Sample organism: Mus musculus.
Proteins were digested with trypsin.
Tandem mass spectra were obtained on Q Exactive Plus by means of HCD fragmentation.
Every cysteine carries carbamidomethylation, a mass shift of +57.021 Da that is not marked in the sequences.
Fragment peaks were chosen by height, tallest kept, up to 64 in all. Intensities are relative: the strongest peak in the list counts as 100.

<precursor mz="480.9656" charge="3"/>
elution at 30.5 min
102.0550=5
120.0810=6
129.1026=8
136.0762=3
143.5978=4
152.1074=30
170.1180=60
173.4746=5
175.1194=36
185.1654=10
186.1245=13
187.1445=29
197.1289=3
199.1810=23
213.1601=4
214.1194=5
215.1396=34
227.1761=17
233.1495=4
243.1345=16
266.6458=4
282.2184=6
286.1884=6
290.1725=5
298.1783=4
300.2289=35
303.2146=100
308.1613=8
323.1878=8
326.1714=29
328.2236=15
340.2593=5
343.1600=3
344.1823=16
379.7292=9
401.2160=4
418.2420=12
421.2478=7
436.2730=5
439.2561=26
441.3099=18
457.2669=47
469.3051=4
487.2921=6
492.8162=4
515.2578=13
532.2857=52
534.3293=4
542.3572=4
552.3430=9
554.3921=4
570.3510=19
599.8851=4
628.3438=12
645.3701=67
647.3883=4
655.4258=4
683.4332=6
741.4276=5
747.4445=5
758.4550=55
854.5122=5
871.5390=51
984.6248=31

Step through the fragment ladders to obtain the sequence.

At charge 3+, a precursor m/z of 480.9656 gives a neutral mass of 1439.875 Da.

y ions read from the C-terminal end; the starting point is water plus a proton (19.018):
y1 175.1194: +156.1016 = R
y2 303.2146: +128.0952 = K
y3 418.2420: +115.0274 = D
y4 532.2857: +114.0437 = N
y5 645.3701: +113.0844 = L/I
y6 758.4550: +113.0849 = L/I
y7 871.5390: +113.0840 = L/I
y8 984.6248: +113.0858 = L/I
Final y -> MH+: 456.26 = an unread stretch

b series | from N-terminus | start H+ (1.007):
b2 243.1345: +242.1272 = a mass that would fit E + L/I, or K + N
b ion 457.2669: +214.1324 = a mass that would fit L/I + T
b ion 570.3510: +113.0841 = L/I
b ion 683.4332: +113.0822 = L/I

The steps fix <gap 242.1272><gap 214.1324>LLLLNDKR, where a mass stands for residues that they leave open. Each L may be isoleucine.

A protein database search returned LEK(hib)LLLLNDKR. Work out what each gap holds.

LE accounts for the 242.1272 gap (calc. 242.127).
K(hib) accounts for the 214.1324 gap (calc. 214.132).
Total: 1439.871 Da calculated, 1439.875 Da from the precursor.

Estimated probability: 90%
Explained peaks: 175.1194 [y1]; 303.2146 [y2]; 418.2420 [y3]; 532.2857 [y4]; 266.6458 [y4(2+)]; 645.3701 [y5]; 323.1878 [y5(2+)]; 758.4550 [y6]; 379.7292 [y6(2+)]; 871.5390 [y7]; 436.2730 [y7(2+)]; 984.6248 [y8]; 492.8162 [y8(2+)]; 599.8851 [y9(2+)]; 243.1345 [b2]; 457.2669 [b3]; 570.3510 [b4]; 683.4332 [b5]; 286.1884 [y2-NH3]; 143.5978 [y2-NH3(2+)]; 401.2160 [y3-NH3]; 515.2578 [y4-NH3]; 628.3438 [y5-NH3]; 741.4276 [y6-NH3]; 854.5122 [y7-NH3]; 439.2561 [b3-H2O]; 552.3430 [b4-H2O]; 215.1396 [a2]; 542.3572 [a4]; 199.1810 [int LL-CO]; 227.1761 [int LL]; 300.2289 [int K(hib)L-CO]; 326.1714 [int EK(hib)-H2O]; 328.2236 [int K(hib)L]; 340.2593 [int LLL]; 343.1600 [int LND]; 344.1823 [int EK(hib)]; 441.3099 [int K(hib)LL]; 554.3921 [int K(hib)LLL]; 102.0550 [Imm-E]